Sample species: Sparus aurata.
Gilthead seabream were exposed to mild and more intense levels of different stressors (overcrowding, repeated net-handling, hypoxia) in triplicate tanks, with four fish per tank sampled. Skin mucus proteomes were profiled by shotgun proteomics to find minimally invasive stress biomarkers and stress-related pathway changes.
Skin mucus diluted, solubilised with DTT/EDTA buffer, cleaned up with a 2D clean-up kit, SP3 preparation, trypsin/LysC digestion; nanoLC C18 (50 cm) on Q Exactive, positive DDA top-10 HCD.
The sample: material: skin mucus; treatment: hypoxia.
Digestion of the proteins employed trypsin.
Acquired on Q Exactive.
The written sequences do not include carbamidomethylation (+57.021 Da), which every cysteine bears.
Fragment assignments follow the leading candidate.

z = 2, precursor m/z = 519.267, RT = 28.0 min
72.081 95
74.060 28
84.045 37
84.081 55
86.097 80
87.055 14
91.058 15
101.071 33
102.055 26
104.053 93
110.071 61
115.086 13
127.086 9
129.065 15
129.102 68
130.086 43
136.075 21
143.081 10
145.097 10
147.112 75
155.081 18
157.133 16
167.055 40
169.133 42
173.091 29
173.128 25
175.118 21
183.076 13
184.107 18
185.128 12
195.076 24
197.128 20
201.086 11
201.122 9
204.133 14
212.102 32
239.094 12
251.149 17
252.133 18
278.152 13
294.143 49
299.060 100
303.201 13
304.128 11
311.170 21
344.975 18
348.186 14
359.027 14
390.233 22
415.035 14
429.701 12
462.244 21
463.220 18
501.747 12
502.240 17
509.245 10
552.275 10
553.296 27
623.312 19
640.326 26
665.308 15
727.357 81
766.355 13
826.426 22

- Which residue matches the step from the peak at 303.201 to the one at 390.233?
  Taking the difference yields 87.032, in agreement with serine (S), residue mass 87.032.

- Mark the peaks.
  147.11 is y1 +K, 303.20 is y3 +GV, 390.23 is y4 +S, 553.30 is y5 +Y, 640.33 is y6 +S, 727.36 is y7 +S, 826.43 is y8 +V, 462.24 is y9(2+) +P, 212.10 is b2 +NP, 311.17 is b3 +V, 129.10 is y1-H2O, 130.09 is y1-NH3, 195.08 is b2-NH3, 294.14 is b3-NH3, 87.06 is a1, 184.11 is a2, 72.08 is imm(V), 84.08 is imm(K-NH3), 136.08 is imm(Y)

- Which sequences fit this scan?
  1) NPVSSYSGVK (0.99)

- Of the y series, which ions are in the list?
  y1, y3, y4, y5, y6, y7, y8 and y9.

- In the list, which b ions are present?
  b2 and b3.

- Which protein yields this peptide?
  Interferon-induced protein with tetratricopeptide repeats 1-like (LOC115590993, A0A671URK2), residues 244 to 253.

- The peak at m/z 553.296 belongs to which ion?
  It is y5 at m/z 553.296: the last 5 residues (YSGVK), charge 1+.